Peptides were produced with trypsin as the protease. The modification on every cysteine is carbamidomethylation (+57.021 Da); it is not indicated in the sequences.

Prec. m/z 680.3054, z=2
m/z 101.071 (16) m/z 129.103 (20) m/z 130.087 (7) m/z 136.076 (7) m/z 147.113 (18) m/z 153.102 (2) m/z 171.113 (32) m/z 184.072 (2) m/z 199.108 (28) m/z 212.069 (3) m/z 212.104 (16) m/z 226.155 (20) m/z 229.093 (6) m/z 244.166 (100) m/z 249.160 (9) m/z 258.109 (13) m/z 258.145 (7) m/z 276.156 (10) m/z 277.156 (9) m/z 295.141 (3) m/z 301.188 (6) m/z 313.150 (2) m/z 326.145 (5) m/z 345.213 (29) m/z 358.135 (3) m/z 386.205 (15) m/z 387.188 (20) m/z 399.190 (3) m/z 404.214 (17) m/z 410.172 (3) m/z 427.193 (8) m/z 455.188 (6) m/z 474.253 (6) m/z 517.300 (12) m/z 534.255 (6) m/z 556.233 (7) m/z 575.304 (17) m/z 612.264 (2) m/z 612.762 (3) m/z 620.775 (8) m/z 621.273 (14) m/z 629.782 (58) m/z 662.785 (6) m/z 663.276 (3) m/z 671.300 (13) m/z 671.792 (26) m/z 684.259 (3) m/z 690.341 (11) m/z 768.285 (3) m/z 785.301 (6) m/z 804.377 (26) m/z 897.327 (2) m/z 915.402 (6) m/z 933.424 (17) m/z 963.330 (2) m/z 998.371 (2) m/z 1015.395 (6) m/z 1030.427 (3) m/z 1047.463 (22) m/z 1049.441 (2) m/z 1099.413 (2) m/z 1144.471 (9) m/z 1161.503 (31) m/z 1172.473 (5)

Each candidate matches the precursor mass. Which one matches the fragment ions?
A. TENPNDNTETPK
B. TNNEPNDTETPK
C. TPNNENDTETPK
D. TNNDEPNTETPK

The peptide is TPNNENDTETPK (C). A count of matched b and y ions gives 10 for A, 11 for B, 17 for C and 8 for D.

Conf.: 0.99
Peak labels: y1 147.113; y2 244.166; y3 345.213; y4 474.253; y5 575.304; y6 690.341; y7 804.377; y8 933.424; y9 1047.463; y10 1161.503; y11++ 629.782; b2 199.108; b3 313.150; b4 427.193; b5 556.233; b7 785.301; b9 1015.395; y1-H2O 129.103; y1-NH3 130.087; y2-H2O 226.155; y8-H2O 915.402; y9-NH3 1030.427; y10-NH3 1144.471; y11-H2O++ 620.775; y11-NH3++ 621.273; b3-H2O 295.141; b4-NH3 410.172; b7-NH3 768.285; b9-NH3 998.371; b10-NH3 1099.413; a2 171.113; precursor-H2O++ 671.300; precursor-NH3++ 671.792; int PN 212.104; int NN 229.093; int PNN 326.145; int NNE 358.135; int PNNE 455.188; int PNNEND 684.259